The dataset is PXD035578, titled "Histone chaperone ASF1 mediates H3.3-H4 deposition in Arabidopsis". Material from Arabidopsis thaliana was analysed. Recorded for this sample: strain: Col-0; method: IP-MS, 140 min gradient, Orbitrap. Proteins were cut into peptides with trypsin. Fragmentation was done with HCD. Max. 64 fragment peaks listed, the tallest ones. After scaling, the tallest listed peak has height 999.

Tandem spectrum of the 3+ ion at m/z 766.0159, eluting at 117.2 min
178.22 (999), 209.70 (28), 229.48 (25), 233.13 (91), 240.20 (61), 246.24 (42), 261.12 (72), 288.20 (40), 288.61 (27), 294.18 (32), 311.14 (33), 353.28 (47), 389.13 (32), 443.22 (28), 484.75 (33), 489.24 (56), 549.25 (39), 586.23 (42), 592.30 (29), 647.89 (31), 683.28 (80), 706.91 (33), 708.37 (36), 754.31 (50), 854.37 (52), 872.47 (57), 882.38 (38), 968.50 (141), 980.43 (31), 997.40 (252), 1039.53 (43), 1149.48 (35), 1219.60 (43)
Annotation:
294.18 y2 +FK
708.37 y5 +VEW
968.50 y7 +PY
484.75 y7(2+)
1039.53 y8 +A
549.25 b5
882.38 b8 +ADF
997.40 b9 +D
489.24 internal PYVE
Ranked matches:
1. [+57.0215]-GEAPHADFDPYAPYVEWFK (long shot, 25%)
2. GEAPH[+57.0215]ADFDPYAPYVEWFK (long shot, 10%)
3. something else (likely, 65%)
These differ only in where the modification sits.